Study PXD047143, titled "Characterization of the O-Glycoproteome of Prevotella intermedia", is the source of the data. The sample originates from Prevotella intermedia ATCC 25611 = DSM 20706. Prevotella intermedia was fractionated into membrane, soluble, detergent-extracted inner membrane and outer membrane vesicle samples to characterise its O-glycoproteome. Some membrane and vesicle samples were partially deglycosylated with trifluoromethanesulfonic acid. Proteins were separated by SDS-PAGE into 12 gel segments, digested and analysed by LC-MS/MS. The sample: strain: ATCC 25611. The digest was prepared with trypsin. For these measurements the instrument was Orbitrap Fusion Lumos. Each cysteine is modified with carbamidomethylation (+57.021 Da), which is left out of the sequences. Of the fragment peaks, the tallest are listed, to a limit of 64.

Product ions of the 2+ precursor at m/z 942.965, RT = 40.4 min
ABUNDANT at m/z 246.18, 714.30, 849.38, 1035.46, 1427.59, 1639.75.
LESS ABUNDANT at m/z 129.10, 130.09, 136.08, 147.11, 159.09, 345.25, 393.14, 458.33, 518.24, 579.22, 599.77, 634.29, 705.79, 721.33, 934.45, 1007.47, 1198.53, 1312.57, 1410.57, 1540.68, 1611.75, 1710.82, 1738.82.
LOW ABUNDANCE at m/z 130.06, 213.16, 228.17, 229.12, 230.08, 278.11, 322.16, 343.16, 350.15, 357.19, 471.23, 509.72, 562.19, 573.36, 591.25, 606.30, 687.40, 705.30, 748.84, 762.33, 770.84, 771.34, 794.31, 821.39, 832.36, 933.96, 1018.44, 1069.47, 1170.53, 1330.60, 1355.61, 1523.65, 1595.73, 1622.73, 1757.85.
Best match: RAENYSQWYNDLVVK
Match probability: 0.99
Backbone bonds with an ion: 12 of 14
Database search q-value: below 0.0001
Source protein: Proline--tRNA ligase (proS, A0A2M8M3A4)
Residues: 11-25
Precursor neutral mass: 1883.915 Da
Stretches of unproven order: R1-E3
Peaks accounted for: 129.10 -> y_1-H2O+; 130.09 -> y_1-NH3+; 136.08 -> immonium Y; 147.11 -> y_1+; 159.09 -> immonium W; 213.16 -> int LV; 228.17 -> y_2-H2O+; 229.12 -> int DL; 230.08 -> int ND; 246.18 -> y_2+; 278.11 -> int NY; 322.16 -> int WY-CO; 343.16 -> int NDL; 345.25 -> y_3+; 350.15 -> int WY; 357.19 -> b_3+; 393.14 -> int YND; 458.33 -> y_4+; 471.23 -> b_4+; 509.72 -> b_8-NH3++; 518.24 -> b_8++; 573.36 -> y_5+; 579.22 -> int WYND; 591.25 -> b_9-NH3++; 599.77 -> b_9++; 606.30 -> a_5+; 634.29 -> b_5+; 687.40 -> y_6+; 705.30 -> b_11-H2O++; 705.79 -> b_11-NH3++; 714.30 -> b_11++; 721.33 -> b_6+; 762.33 -> b_12-NH3++; 770.84 -> b_12++; 771.34 -> b_12++ isotope; 821.39 -> a_7+; 832.36 -> b_7-NH3+; 849.38 -> b_7+; 933.96 -> p-H2O++; 934.45 -> p-NH3++; 1007.47 -> a_8+; 1018.44 -> b_8-NH3+; 1035.46 -> b_8+; 1170.53 -> a_9+; 1198.53 -> b_9+; 1312.57 -> b_10+; 1410.57 -> b_11-NH3+; 1427.59 -> b_11+; 1523.65 -> b_12-NH3+; 1540.68 -> b_12+; 1611.75 -> a_13+; 1622.73 -> b_13-NH3+; 1639.75 -> b_13+; 1710.82 -> y_14-H2O+; 1738.82 -> b_14+